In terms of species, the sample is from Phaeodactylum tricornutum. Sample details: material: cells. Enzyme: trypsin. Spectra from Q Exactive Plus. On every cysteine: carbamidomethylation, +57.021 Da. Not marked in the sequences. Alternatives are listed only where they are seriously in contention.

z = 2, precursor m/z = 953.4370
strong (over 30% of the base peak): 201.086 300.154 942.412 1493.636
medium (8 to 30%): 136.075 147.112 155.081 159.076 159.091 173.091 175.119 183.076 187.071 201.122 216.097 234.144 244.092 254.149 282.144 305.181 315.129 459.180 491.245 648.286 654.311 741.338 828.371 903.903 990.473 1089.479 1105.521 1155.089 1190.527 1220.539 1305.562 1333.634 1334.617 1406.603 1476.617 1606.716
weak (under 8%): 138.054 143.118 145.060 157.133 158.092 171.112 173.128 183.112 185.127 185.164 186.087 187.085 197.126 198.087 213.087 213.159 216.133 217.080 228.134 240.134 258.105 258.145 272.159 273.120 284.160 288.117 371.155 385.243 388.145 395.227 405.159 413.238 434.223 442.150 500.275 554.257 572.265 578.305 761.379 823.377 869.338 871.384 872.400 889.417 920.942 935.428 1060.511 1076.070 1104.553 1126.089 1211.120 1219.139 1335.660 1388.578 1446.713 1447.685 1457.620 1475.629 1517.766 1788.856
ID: EAVLSTDTFNSSYGEASK [very strong, 99%]
Monoisotopic mass: 1904.8640 Da
Error: -2.4 ppm
Backbone bonds with an ion: 16 of 17
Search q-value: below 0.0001
Protein match: EH domain-containing protein (PHATRDRAFT_42442, B7FRA9)
Position in protein: 680-697
Protein's organism: Phaeodactylum tricornutum
Measured neutral mass: 1904.859 Da
What each peak is:
* 136.075 = Imm-Y
* 143.118 = internal AV-CO
* 147.112 = y1
* 159.076 = internal AS
* 171.112 = internal AV
* 173.091 = a2
* 173.128 = internal LS-CO
* 183.076 = b2-H2O
* 183.112 = internal LS-H2O
* 185.164 = internal VL-CO
* 187.071 = internal GE
* 201.086 = b2
* 201.122 = internal LS
* 213.159 = internal VL
* 216.133 = y2-H2O
* 217.080 = internal TD
* 234.144 = y2
* 258.105 = internal GEA
* 272.159 = a3
* 282.144 = b3-H2O
* 288.117 = internal EAS
* 300.154 = b3
* 305.181 = y3
* 385.243 = a4
* 395.227 = b4-H2O
* 405.159 = internal STDT
* 413.238 = b4
* 434.223 = y4
* 491.245 = y5
* 500.275 = b5
* 654.311 = y6
* 741.338 = y7
* 828.371 = y8
* 942.412 = y9
* 1089.479 = y10
* 1190.527 = y11
* 1305.562 = y12
* 1406.603 = y13
* 1475.629 = y14-H2O
* 1476.617 = y14-NH3
* 1493.636 = y14
* 1606.716 = y15